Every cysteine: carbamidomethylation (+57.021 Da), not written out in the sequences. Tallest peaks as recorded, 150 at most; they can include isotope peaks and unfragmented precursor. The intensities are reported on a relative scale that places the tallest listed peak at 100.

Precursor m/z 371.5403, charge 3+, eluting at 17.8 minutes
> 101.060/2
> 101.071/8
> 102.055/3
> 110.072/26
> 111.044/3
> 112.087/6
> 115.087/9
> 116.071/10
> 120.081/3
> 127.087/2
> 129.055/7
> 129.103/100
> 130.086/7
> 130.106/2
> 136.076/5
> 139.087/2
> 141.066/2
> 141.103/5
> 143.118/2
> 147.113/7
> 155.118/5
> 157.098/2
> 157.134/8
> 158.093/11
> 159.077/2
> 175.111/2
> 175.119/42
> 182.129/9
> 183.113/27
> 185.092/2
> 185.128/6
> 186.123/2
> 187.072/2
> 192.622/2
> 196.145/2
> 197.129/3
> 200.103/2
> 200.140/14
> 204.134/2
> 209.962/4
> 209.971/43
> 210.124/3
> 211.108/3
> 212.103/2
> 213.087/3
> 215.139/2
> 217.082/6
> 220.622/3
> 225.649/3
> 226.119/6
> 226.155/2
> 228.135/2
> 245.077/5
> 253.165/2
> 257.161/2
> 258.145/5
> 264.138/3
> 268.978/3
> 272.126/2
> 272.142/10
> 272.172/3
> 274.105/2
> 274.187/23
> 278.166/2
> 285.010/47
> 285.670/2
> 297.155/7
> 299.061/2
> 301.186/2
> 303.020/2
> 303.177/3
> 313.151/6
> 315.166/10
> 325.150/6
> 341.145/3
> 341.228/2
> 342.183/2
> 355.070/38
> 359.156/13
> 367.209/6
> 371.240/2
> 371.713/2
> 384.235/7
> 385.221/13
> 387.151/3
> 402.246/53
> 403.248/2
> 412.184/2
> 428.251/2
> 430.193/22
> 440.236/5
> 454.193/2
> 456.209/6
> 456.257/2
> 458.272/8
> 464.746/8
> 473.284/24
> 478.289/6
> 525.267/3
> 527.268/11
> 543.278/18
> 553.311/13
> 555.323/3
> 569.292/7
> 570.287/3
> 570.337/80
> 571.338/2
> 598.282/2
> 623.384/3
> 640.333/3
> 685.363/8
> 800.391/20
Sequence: IAKDDPAQVR [0.99]
Modifications: none; Formula: C47H81N15O16; Monoisotopic mass: 1111.5986 Da; Intensity explained: 44%; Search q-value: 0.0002; Neutral mass: 1111.599 Da; Residues the ladder does not order: I1-A2
Peak assignments: [(101.071, "Imm-Q"), (112.087, "Imm-R-NH3"), (157.134, "a2"), (158.093, "y1-NH3"), (175.119, "y1"), (185.128, "b2"), (257.161, "y2-NH3"), (272.142, "b5²⁺"), (274.187, "y2"), (285.670, "y5²⁺"), (297.155, "int PAQ"), (315.166, "int AKD"), (359.156, "int KDD"), (384.235, "y3-H2O"), (385.221, "y3-NH3"), (402.246, "y3"), (403.248, "y3 13C"), (412.184, "int DPAQ"), (428.251, "b4"), (430.193, "int AKDD"), (456.209, "int KDDP"), (456.257, "y4-NH3"), (464.746, "y8²⁺"), (473.284, "y4"), (525.267, "b5-H2O"), (543.278, "b5"), (553.311, "y5-NH3"), (570.337, "y5"), (571.338, "y5 13C"), (640.333, "b6"), (685.363, "y6"), (800.391, "y7")]

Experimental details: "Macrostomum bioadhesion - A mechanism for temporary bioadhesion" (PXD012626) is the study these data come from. Organism: Macrostomum lignano. Protease for the digest: trypsin. Instrument: Q Exactive, HCD.